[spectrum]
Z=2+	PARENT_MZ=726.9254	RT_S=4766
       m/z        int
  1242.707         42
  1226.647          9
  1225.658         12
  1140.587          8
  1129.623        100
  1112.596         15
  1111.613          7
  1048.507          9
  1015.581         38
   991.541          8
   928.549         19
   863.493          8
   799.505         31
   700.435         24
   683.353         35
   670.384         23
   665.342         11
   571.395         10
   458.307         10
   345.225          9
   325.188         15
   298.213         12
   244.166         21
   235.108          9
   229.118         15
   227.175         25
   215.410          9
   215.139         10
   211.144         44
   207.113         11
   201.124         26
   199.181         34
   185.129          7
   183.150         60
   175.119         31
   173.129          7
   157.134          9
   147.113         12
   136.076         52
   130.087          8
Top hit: LPINSEVEILGIR
Match confidence: possible
Could also be: LPLNSEVEILGIR (possible)
Labelled peaks for the first candidate:
| m/z | ion |
|---|---|
| 175.119 | y1 |
| 345.225 | y3 |
| 458.307 | y4 |
| 571.395 | y5 |
| 700.435 | y6 |
| 799.505 | y7 |
| 928.549 | y8 |
| 1015.581 | y9 |
| 1129.623 | y10 |
| 1242.707 | y11 |
| 670.384 | y12(2+) |
| 211.144 | b2 |
| 1111.613 | y10-H2O |
| 1112.596 | y10-NH3 |
| 183.150 | a2 |
| 199.181 | internal-IL-CO |
| 201.124 | internal-EV-CO |
| 227.175 | internal-IL |
| 229.118 | internal-EV |
| 325.188 | internal-PIN |

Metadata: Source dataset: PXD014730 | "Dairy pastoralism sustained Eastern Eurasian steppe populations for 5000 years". Conditions of this sample: organism: Homo sapiens (ancient); material: dental calculus; extract: demineralized, SP3 protein extraction. enzyme=trypsin. Mass spectrometer: Q Exactive.